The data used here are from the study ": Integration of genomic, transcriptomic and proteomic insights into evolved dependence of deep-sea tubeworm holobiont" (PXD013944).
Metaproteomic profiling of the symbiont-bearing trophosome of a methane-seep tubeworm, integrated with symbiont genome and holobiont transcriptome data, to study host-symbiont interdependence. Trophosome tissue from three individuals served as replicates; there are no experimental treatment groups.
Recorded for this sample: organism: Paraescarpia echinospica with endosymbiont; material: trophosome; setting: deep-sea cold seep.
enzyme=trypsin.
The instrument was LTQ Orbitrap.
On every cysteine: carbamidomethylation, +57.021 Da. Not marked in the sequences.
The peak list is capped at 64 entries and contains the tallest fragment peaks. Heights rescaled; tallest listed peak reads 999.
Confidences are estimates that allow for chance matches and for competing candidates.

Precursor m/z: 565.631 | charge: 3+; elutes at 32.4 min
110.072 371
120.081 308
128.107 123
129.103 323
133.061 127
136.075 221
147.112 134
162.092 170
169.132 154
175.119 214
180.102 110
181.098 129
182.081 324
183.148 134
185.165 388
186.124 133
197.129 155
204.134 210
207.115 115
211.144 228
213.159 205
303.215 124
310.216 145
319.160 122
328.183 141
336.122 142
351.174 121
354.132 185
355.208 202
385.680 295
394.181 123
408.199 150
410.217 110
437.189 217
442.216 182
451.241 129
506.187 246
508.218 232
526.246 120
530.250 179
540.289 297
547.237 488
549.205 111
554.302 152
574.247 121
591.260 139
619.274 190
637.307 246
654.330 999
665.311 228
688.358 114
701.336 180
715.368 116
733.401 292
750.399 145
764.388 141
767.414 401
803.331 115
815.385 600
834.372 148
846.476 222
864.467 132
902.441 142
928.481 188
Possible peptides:
1. LPVPM[Oxidation]M[Oxidation]NIINGGAHAK - 0.98
Mods: oxidation on M5 and oxidation on M6 | Calculated monoisotopic mass: 1693.8644 Da | Intensity explained: 36% | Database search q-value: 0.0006 | Order not fixed by the main ion series: L1-P2, P4-M5, G11-A13, H14-A15
Labelled peaks:
110.072 371 H immonium
120.081 308 ?
128.107 123 ?
129.103 323 y1-H2O
133.061 127 ?
136.075 221 ?
147.112 134 y1
162.092 170 ?
169.132 154 ?
175.119 214 ?
180.102 110 ?
181.098 129 ?
182.081 324 ?
183.148 134 a2
185.165 388 ?
186.124 133 ?
197.129 155 ?
204.134 210 ?
207.115 115 ?
211.144 228 b2
213.159 205 ?
303.215 124 ?
310.216 145 b3
319.160 122 y7-NH3++
328.183 141 ?
336.122 142 ?
351.174 121 ?
354.132 185 ?
355.208 202 y3
385.680 295 ?
394.181 123 ?
408.199 150 ?
410.217 110 ?
437.189 217 ?
442.216 182 ?
451.241 129 ?
506.187 246 ?
508.218 232 ?
526.246 120 ?
530.250 179 ?
540.289 297 y6
547.237 488 ?
549.205 111 ?
554.302 152 b5
574.247 121 ?
591.260 139 ?
619.274 190 ?
637.307 246 y7-NH3
654.330 999 y7
665.311 228 ?
688.358 114 ?
701.336 180 b6
715.368 116 ?
733.401 292 ?
750.399 145 y8-NH3
764.388 141 ?
767.414 401 y8
803.331 115 ?
815.385 600 b7
834.372 148 ?
846.476 222 ?
864.467 132 b8-CH4SO
902.441 142 ?
928.481 188 ?